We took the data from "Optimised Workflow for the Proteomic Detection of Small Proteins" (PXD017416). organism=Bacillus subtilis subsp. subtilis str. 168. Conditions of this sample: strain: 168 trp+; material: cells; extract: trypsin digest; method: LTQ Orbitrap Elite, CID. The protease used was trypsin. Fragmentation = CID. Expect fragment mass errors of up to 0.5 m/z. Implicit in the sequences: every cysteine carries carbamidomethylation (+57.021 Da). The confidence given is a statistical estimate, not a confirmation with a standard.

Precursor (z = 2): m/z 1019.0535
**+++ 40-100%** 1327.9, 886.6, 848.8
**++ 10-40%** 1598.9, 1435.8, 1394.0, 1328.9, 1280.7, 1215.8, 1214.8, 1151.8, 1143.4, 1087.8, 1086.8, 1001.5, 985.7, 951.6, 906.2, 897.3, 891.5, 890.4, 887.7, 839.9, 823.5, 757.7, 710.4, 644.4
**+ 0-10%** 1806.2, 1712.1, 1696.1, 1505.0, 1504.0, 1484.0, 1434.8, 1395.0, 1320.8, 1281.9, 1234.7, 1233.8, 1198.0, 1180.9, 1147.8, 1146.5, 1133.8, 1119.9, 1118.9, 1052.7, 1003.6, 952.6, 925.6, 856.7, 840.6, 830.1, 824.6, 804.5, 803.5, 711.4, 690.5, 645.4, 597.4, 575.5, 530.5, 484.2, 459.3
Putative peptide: IIDPDGVIQTVEINAGGIGR
Certainty: 99%
Formula: C88H149N25O30 | Share of listed intensity explained: 73% | Bonds covered: 14 of 19 | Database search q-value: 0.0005 | Organism: Bacillus subtilis | Precursor neutral mass: 2036.092 Da
Matched peaks: 459.3 = y5 | 530.5 = y6 | 644.4 = y7 | 757.7 = y8 | 886.6 = y9 | 985.7 = y10 | 1086.8 = y11 | 1214.8 = y12 | 1327.9 = y13 | 1484.0 = y15 | 1598.9 = y16 | 1696.1 = y17 | 848.8 = y17++ | 906.2 = y18++ | 710.4 = b7 | 823.5 = b8 | 951.6 = b9 | 1052.7 = b10 | 1151.8 = b11 | 1280.7 = b12 | 1394.0 = b13 | 1806.2 = b18 | 897.3 = y18-H2O++ | 1133.8 = b11-H2O | 645.4 = y7 isotope | 711.4 = b7 isotope | 824.6 = b8 isotope | 887.7 = y9 isotope | 952.6 = b9 isotope | 1087.8 = y11 isotope | 1215.8 = y12 isotope | 1281.9 = b12 isotope | 1328.9 = y13 isotope | 1395.0 = b13 isotope